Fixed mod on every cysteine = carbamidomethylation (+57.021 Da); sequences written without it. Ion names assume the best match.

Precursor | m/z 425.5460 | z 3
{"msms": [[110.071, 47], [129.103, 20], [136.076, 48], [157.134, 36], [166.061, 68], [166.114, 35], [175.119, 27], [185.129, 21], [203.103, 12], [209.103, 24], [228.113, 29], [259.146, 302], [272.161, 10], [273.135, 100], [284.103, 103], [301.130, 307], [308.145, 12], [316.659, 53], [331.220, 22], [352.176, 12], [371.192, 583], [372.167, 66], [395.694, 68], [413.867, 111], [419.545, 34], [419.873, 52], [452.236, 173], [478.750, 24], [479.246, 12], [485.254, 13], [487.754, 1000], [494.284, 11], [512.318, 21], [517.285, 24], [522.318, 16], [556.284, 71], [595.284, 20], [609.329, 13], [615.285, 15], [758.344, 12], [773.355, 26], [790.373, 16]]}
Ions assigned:
y1 +R: 175.119
y2 +R: 331.220
y2²⁺: 166.114
y4 +GE: 517.285
y4²⁺: 259.146
y5²⁺ +D: 316.659
y6²⁺ +A: 352.176
y7 +S: 790.373
y7²⁺: 395.694
y8²⁺ +I: 452.236
y9²⁺ +A: 487.754
y10²⁺ +H: 556.284
y10³⁺: 371.192
b2 +YH: 301.130
b3 +A: 372.167
b4 +I: 485.254
b7 +SAD: 758.344
y5-NH3: 615.285
y5-NH3²⁺: 308.145
y7-NH3: 773.355
y9-H2O²⁺: 478.750
y9-NH3²⁺: 479.246
a2: 273.135
p-H2O³⁺: 419.545
p-NH3³⁺: 419.873
int(AI-CO): 157.134
int(AI): 185.129
int(HA): 209.103
int(AIS): 272.161
imm. H: 110.071
imm. Y: 136.076
Likeliest peptide: YHAISADGERR - 0.99
Modified residues: none; Chemical formula: C53H83N19O18; Theoretical neutral mass: 1273.6163 Da; Precursor mass error: -0.1 ppm; Bond coverage: 9 of 10; Measured neutral mass: 1273.616 Da; Residues the ladder does not order: G8-E9

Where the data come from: Sample conditions: run type: standard. Fragment ions were generated by HCD. The sample consists of synthetic peptides.